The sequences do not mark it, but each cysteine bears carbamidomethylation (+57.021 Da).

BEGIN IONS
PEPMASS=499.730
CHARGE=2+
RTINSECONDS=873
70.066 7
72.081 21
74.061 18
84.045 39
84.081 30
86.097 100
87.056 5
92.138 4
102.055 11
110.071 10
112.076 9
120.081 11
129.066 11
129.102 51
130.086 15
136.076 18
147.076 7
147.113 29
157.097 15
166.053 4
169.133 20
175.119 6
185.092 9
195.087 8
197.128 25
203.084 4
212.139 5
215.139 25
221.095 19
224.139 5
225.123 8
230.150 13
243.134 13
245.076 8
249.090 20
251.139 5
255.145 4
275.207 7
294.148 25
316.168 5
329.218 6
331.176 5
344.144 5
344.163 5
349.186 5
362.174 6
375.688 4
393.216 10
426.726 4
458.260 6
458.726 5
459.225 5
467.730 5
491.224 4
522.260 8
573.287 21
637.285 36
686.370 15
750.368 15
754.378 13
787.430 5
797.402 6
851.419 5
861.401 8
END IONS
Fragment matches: y1 147.11; y2 294.15; y3 393.22; y4 522.26; y5 637.29; y6 750.37; y6++ 375.69; y7 851.42; b2 249.09; b3 362.17; y1-H2O 129.10; y1-NH3 130.09; y2-CH4SO 230.15; y3-CH4SO 329.22; y4-CH4SO 458.26; y5-CH4SO 573.29; y6-CH4SO 686.37; b2-CH4SO 185.09; b3-H2O 344.16; a2 221.10; precursor-CH4SO++ 467.73; internal-DEV 344.14; V immonium 72.08; T immonium 74.06; E-H2O immonium 84.05; K-NH3 immonium 84.08; L/I immonium 86.10; E immonium 102.06
Proposed peptide: M(ox)TIDEVM(ox)K (prob. 0.99)
Modified residues: oxidation on M1 and oxidation on M7 | Molecular formula: C40H71N9O16S2 | Intensity explained: 64% | Bond coverage: 7 of 7 | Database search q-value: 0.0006 | Taxon: Coprothermobacter proteolyticus | Measured neutral mass: 997.445 Da | Residues the ladder does not order: none

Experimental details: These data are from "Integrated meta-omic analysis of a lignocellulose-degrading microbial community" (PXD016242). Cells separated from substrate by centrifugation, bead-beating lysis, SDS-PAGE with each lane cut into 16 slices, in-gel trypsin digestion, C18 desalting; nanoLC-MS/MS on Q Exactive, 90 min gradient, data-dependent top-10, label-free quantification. Sample conditions: organism: SEM1b microbial consortium (Ruminiclostridium thermocellum, Coprothermobacter proteolyticus, Methanothermobacter thermautotrophicus and others); material: cells from culture; medium: spruce cellulose medium; time: 23 h. Cleaved with trypsin. Fragmentation by HCD; spectra measured on Q Exactive.